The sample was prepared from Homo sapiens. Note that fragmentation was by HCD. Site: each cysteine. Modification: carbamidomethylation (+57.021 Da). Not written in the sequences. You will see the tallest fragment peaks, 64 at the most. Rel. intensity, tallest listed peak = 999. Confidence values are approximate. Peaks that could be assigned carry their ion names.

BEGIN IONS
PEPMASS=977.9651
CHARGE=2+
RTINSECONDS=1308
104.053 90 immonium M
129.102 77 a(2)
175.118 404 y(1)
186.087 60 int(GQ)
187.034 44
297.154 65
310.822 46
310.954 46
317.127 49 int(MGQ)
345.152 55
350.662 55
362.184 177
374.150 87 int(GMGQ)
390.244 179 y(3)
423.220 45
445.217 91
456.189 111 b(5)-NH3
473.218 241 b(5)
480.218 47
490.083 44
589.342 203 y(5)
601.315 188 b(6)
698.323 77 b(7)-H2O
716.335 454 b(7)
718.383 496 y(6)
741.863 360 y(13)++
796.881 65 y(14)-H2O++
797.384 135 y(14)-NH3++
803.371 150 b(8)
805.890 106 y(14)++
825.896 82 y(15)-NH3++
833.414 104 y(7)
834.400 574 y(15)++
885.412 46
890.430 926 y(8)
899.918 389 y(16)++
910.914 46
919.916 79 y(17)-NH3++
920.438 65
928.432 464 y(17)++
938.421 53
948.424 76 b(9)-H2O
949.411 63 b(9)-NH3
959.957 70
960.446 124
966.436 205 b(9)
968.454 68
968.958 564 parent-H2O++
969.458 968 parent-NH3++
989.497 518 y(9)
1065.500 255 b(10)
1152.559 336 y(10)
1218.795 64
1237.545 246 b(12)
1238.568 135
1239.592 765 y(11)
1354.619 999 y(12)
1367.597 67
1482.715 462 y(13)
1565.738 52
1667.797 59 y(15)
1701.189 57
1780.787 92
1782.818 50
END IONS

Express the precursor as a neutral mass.
Taking the proton mass 1.00728 off the m/z and then multiplying by 2 gives 1953.916 Da.

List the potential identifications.
VGMGQKDSYVGDEAQSKR
Match probability: 99%
Alternative assignments: none close

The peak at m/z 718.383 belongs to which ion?
m/z 718.383 = y(6); the last 6 residues (EAQSKR), charge 1+.

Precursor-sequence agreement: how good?
The calculated m/z is 977.9680, so the error is -3.0 ppm.